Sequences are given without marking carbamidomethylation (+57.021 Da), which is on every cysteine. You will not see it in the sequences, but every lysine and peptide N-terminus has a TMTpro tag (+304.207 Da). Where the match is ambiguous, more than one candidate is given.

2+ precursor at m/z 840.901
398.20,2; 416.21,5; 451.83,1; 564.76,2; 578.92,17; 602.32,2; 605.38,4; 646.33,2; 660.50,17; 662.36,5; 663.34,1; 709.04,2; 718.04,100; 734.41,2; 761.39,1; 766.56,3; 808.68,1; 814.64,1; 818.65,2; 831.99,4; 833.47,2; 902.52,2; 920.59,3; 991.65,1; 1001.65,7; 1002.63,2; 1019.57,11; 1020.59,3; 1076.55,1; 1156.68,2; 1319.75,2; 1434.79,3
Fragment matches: {"b10++": 718.04, "b8++": 578.92, "b9++": 660.50, "b7+": 1019.57, "b7-H2O+": 1001.65, "y5+": 662.36, "precursor-H2O++": 831.99, "b3+": 605.38, "b7+ iso1": 1020.59, "b10+": 1434.79, "b6+": 920.59, "b11++": 766.56, "b8+": 1156.68, "b4+": 734.41, "b5+": 833.47, "b9+": 1319.75, "b6-H2O+": 902.52, "y5+ iso1": 663.34}
Top candidate: QGDEVSVHYDPM [0.99]
Calculated mass: 1679.7786 Da; Share of listed intensity explained: 88%; Cleavages seen: 9 of 11; Protein: Methylcrotonoyl-CoA carboxylase subunit alpha, mitochondrial (MCCC1, Q96RQ3); Taxon: Homo sapiens; Precursor neutral mass: 1679.787 Da; Specificity: one end was not made by the enzyme

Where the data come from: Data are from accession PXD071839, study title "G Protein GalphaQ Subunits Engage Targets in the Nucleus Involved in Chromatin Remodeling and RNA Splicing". Organism: Homo sapiens. Experimental condition: strain: HEK293A; material: cells; extract: streptavidin pulldown of biotinylated proteins; multiplexed conditions: Galphaq(Q209L)-TurboID, Galphaq(wild type)-TurboID, TurboID-CaaX control. Protein cleavage by trypsin. The peptide ions were fragmented by CID; the mass spectrometer was Orbitrap Fusion. Fragment masses are of low resolution, good to about 0.5 m/z.